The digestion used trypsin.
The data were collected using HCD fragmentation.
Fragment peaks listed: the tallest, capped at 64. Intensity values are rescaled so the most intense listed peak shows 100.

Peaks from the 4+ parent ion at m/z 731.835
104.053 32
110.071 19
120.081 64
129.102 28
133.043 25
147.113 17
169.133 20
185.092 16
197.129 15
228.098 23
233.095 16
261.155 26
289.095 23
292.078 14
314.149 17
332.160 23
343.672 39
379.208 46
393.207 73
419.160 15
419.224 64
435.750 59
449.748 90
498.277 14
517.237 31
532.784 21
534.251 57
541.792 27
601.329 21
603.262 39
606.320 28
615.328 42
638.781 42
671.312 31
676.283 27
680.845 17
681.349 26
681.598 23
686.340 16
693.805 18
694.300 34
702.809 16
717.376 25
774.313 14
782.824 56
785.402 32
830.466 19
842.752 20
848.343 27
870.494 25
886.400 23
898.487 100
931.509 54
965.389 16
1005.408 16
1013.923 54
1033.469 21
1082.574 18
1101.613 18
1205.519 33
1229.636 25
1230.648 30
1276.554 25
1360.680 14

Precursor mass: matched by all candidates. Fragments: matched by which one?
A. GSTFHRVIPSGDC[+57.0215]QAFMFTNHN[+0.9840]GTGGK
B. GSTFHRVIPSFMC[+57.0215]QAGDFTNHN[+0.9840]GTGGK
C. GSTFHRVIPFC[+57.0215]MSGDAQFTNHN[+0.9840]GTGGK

GSTFHRVIPSFMC[+57.0215]QAGDFTNHN[+0.9840]GTGGK, labeled B. Match counts for b and y ions: 20 for A, 31 for B and 19 for C.

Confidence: almost certain, 98%
Fragment matches: 104.053 (immonium M); 110.071 (immonium H); 120.081 (immonium F); 129.102 (y1-H2O+); 133.043 (immonium C(cam)); 147.113 (y1+); 185.092 (int. PS); 228.098 (b3-H2O+); 261.155 (y3+); 289.095 (int. C[+57.0215]Q); 292.078 (int. MC[+57.0215]); 314.149 (int. PSF-H2O); 332.160 (int. PSF); 343.672 (b6++); 393.207 (b7++); 419.224 (y5+); 449.748 (b8++); 498.277 (b9++); 517.237 (y10++); 532.784 (b10-H2O++); 534.251 (y6+); 541.792 (b10++); 603.262 (y12++); 606.320 (b11-H2O++); 615.328 (b11++); 638.781 (y13++); 671.312 (y7+); 676.283 (y19+++); 680.845 (b12++); 681.349 (b12++ isotope); 686.340 (b6+); 693.805 (y14-H2O++); 694.300 (y14-NH3++); 702.809 (y14++); 774.313 (y15-NH3++); 782.824 (y15++); 785.402 (b7+); 848.343 (y16++); 870.494 (a8+); 886.400 (y9+); 898.487 (b8+); 965.389 (y18++); 1005.408 (y19-NH3++); 1013.923 (y19++); 1033.469 (y10+); 1082.574 (b10+); 1205.519 (y12+); 1229.636 (b11+); 1230.648 (b11+ isotope); 1276.554 (y13+); 1360.680 (b12+)